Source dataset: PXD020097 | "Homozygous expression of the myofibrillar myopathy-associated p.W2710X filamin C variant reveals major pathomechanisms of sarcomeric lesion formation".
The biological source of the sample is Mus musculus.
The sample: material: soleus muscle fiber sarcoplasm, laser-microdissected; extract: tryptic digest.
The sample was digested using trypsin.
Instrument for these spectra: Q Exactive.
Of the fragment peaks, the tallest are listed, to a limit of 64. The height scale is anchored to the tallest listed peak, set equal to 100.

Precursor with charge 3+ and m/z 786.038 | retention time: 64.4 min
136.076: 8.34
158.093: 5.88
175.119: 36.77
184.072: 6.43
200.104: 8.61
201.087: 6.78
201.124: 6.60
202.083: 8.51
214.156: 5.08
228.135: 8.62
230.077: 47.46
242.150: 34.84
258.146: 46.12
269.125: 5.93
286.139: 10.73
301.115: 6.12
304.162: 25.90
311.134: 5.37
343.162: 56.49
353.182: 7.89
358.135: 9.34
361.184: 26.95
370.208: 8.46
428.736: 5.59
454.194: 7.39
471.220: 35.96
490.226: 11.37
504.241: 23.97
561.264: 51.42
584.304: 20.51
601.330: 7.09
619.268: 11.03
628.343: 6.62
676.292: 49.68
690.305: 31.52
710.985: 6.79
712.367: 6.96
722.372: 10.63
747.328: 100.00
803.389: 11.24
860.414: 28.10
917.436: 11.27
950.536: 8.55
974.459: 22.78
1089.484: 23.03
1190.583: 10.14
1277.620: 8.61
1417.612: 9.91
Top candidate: NDLQLQVQAEQDNLADAEE[Carbamidomethyl]R
Est. probability: 0.40
Also possible: NDLQLQVQAEQDNLADAE[Carbamidomethyl]ER - 0.35; other - 0.25
Same sequence; the site is what is uncertain.
Fragment annotation (best match):
136.076: 8.34 ?
158.093: 5.88 y1-NH3
175.119: 36.77 y1
184.072: 6.43 ?
200.104: 8.61 int QA
201.087: 6.78 int AE
201.124: 6.60 ?
202.083: 8.51 a2
214.156: 5.08 int LQ-CO
228.135: 8.62 int QV
230.077: 47.46 b2
242.150: 34.84 int LQ
258.146: 46.12 ?
269.125: 5.93 ?
286.139: 10.73 ?
301.115: 6.12 ?
304.162: 25.90 ?
311.134: 5.37 ?
343.162: 56.49 b3
353.182: 7.89 ?
358.135: 9.34 int QDN
361.184: 26.95 y2
370.208: 8.46 int QLQ
428.736: 5.59 ?
454.194: 7.39 b4-NH3
471.220: 35.96 b4
490.226: 11.37 y3
504.241: 23.97 ?
561.264: 51.42 y4
584.304: 20.51 b5
601.330: 7.09 ?
619.268: 11.03 ?
628.343: 6.62 ?
676.292: 49.68 y5
690.305: 31.52 ?
710.985: 6.79 ?
712.367: 6.96 b6
722.372: 10.63 ?
747.328: 100.00 y6
803.389: 11.24 ?
860.414: 28.10 y7
917.436: 11.27 ?
950.536: 8.55 ?
974.459: 22.78 y8
1089.484: 23.03 y9
1190.583: 10.14 ?
1277.620: 8.61 ?
1417.612: 9.91 y12